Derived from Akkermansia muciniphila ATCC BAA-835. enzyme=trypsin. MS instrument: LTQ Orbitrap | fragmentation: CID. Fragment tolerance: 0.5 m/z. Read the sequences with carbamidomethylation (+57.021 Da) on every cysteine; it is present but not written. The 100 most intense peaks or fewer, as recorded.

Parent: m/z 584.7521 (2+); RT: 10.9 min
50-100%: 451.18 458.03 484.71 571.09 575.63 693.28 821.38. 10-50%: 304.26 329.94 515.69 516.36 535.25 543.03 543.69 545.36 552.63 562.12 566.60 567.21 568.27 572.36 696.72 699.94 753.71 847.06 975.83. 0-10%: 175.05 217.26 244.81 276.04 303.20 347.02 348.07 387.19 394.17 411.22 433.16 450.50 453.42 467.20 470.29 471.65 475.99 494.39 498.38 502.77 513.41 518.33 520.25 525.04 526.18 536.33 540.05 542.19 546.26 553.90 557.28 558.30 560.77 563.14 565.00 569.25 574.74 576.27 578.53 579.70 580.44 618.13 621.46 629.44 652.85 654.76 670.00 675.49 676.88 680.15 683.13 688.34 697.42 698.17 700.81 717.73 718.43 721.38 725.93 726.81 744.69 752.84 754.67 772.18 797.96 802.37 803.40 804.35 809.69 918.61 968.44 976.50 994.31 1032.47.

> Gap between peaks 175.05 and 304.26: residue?
Difference 129.21, in line with glutamate (E) (residue mass 129.04).

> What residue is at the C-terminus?
R, arginine.

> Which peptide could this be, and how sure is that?
  EAM(ox)QLEM(ox)ER (confidence 99%)

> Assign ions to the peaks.
- 175.05: y(1)+
- 304.26: y(2)+
- 451.18: y(3)+
- 693.28: y(5)+
- 821.38: y(6)+
- 968.44: y(7)+
- 484.71: y(7)++
- 718.43: b(6)+
- 994.31: b(8)+
- 803.40: y(6)-H2O+
- 329.94: b(3)-H2O+
- 572.36: b(5)-NH3+
- 575.63: parent-H2O++

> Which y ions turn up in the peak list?
y1, y2, y3, y5, y6 and y7.

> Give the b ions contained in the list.
b6 and b8.

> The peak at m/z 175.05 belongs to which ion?
m/z 175.05: y(1)+, the last residue (R), charge 1+.